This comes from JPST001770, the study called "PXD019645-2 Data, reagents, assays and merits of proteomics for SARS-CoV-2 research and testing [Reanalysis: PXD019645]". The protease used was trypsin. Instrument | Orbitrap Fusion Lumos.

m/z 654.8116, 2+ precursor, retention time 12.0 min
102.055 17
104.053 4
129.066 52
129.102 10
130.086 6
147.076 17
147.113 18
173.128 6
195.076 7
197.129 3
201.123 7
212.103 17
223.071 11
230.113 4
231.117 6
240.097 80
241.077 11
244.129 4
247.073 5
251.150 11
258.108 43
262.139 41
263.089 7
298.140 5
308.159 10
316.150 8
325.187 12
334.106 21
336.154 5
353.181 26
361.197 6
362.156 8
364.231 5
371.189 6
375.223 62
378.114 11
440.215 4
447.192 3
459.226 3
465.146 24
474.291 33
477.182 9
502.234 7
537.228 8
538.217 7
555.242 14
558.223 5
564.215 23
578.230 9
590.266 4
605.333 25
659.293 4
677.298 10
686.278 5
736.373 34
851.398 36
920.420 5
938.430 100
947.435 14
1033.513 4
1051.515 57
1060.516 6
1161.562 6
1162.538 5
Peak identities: 102.055 -> a1+, 104.053 -> imm(M), 129.102 -> y1-H2O+, 130.086 -> y1-NH3+, 147.113 -> y1+, 173.128 -> internal-LS-CO, 201.123 -> internal-LS, 230.113 -> a2+, 231.117 -> internal-MV, 240.097 -> b2-H2O+, 244.129 -> y2-H2O+, 247.073 -> internal-DM, 258.108 -> b2+, 262.139 -> y2+, 263.089 -> internal-MM, 298.140 -> internal-LSD-H2O, 316.150 -> internal-LSD, 334.106 -> internal-SDM, 353.181 -> b3-H2O+, 362.156 -> internal-MMV, 371.189 -> b3+, 375.223 -> y3+, 378.114 -> internal-DMM, 440.215 -> b4-H2O+, 447.192 -> internal-LSDM, 459.226 -> internal-MVLD, 465.146 -> internal-SDMM, 474.291 -> y4+, 477.182 -> internal-DMMV, 555.242 -> b5-H2O+, 605.333 -> y5+, 686.278 -> b6-H2O+, 736.373 -> y6+, 851.398 -> y7+, 920.420 -> y8-H2O+, 938.430 -> y8+, 1033.513 -> y9-H2O+, 1051.515 -> y9+, 1161.562 -> y10-H2O+, 1162.538 -> y10-NH3+
Plausible peptides:
1. EQLSDMMVLDK, 99%
PTMs: none | Monoisotopic mass: 1307.6101 Da | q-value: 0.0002 | Order taken from the database: E1-Q2